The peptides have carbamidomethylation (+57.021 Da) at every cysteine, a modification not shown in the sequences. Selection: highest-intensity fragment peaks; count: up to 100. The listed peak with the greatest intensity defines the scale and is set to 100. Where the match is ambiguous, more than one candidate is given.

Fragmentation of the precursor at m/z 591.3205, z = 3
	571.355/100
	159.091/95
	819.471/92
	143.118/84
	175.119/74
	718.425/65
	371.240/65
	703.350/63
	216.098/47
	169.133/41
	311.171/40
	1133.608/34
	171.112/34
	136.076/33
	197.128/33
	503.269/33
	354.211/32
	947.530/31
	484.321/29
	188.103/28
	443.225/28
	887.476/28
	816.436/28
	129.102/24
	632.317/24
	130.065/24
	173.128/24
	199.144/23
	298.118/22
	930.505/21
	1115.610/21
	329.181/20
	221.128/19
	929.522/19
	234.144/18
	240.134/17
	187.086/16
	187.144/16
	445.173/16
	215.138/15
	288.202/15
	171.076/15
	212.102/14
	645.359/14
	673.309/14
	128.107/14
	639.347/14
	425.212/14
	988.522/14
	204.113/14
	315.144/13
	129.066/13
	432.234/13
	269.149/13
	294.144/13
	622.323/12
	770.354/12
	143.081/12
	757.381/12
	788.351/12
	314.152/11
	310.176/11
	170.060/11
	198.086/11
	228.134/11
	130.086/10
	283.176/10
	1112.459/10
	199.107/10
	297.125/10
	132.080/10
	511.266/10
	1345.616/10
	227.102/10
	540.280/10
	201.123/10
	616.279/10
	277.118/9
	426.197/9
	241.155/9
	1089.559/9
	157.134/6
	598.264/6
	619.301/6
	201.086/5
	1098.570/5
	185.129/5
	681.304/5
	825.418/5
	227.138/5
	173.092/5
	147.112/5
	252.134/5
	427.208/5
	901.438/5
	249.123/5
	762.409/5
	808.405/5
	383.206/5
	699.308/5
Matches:
1) NTLNPVWQTFSIPVR, 0.99
Modifications: none | Formula: C82H126N22O22 | Calculated monoisotopic mass: 1770.9417 Da | Error: -1.1 ppm | Explained intensity: 54% | Bond coverage: 12 of 14 | Source protein: Copine-5 (Cpne5, Q8JZW4) | Observed mass: 1770.940 Da | Residues whose order the peaks leave open: N1-T2, P13-V14
Peak labels: imm(W) = 159.09, int(PV-CO) = 169.13, int(SI-CO) = 173.13, y1+ = 175.12, int(TL-CO) = 187.14, a2+ = 188.10, int(PV) = 197.13, b2-H2O+ = 198.09, int(SI) = 201.12, int(NP) = 212.10, int(TL) = 215.14, b2+ = 216.10, int(TF-CO) = 221.13, int(LN) = 228.13, int(TF) = 249.12, b3-H2O+ = 311.17, int(WQ) = 315.14, b3+ = 329.18, y3-NH3+ = 354.21, y3+ = 371.24, int(PVW) = 383.21, b4-H2O+ = 425.21, b4-NH3+ = 426.20, b4+ = 443.23, y4+ = 484.32, int(PVWQ) = 511.27, b5+ = 540.28, y5+ = 571.36, b6-NH3+ = 622.32, b6+ = 639.35, y6+ = 718.43, b7-NH3+ = 808.41, y7+ = 819.47, b7+ = 825.42, y8-H2O+ = 929.52, y8-NH3+ = 930.51, y8+ = 947.53, y9+ = 1133.61

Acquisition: Biological source: Mus musculus. Protein digestion was performed with trypsin. Analysis was carried out on Q Exactive Plus.